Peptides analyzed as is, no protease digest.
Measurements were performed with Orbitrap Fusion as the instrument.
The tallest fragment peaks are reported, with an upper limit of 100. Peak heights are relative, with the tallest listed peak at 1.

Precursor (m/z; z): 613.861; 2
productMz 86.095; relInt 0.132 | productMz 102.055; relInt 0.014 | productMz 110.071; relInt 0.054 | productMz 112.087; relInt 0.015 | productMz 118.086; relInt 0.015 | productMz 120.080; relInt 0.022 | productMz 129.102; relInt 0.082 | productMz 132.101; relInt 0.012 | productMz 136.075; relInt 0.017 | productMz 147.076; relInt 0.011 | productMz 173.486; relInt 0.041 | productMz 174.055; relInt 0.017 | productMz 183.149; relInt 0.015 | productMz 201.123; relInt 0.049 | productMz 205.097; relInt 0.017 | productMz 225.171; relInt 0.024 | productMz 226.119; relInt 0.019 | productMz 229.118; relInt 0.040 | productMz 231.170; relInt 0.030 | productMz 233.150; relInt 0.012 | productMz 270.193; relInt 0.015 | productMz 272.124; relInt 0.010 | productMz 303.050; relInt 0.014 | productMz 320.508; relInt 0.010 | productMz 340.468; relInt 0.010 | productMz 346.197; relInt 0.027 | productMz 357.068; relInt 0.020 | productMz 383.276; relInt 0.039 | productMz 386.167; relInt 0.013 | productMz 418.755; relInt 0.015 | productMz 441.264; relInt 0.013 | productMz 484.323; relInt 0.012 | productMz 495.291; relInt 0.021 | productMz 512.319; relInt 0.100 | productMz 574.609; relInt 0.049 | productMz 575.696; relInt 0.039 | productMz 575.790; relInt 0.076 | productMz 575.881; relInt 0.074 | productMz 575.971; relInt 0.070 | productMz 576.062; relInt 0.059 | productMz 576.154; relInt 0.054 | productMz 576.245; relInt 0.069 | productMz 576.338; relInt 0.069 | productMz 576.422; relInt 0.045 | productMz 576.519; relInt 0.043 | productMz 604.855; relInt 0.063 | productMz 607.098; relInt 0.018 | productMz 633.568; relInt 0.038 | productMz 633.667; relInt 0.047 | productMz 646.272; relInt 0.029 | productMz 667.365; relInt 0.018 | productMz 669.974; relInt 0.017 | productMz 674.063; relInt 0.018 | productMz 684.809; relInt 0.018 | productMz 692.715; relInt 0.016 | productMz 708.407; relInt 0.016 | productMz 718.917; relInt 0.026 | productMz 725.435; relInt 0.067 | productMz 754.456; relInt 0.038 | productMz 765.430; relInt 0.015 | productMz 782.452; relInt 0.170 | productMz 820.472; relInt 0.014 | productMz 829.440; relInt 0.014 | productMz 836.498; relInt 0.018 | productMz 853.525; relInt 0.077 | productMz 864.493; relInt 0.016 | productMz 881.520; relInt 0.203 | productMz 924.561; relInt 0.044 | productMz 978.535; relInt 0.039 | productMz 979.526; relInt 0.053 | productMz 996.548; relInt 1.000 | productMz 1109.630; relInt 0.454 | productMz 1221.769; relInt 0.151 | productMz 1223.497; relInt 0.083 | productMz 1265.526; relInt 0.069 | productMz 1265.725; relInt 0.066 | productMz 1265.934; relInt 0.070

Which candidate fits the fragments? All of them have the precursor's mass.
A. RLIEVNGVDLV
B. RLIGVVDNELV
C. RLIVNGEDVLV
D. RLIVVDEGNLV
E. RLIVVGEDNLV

The peptide is RLIEVNGVDLV (A).

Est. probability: 0.99
Peak assignments: 86.095: immonium L/I, 102.055: immonium E, 112.087: immonium R-NH3, 118.086: y1, 201.123: int. EV-CO, 229.118: int. EV, 231.170: y2, 270.193: b2, 272.124: int. GVD, 346.197: y3, 383.276: b3, 386.167: int. NGVD, 441.264: b8 2+, 484.323: a4, 495.291: b4-NH3, 512.319: b4, 604.855: p-H2O 2+, 708.407: b6-NH3, 725.435: b6, 754.456: a7, 765.430: b7-NH3, 782.452: b7, 853.525: a8, 864.493: b8-NH3, 881.520: b8, 978.535: b9-H2O, 979.526: b9-NH3, 996.548: b9, 1109.630: b10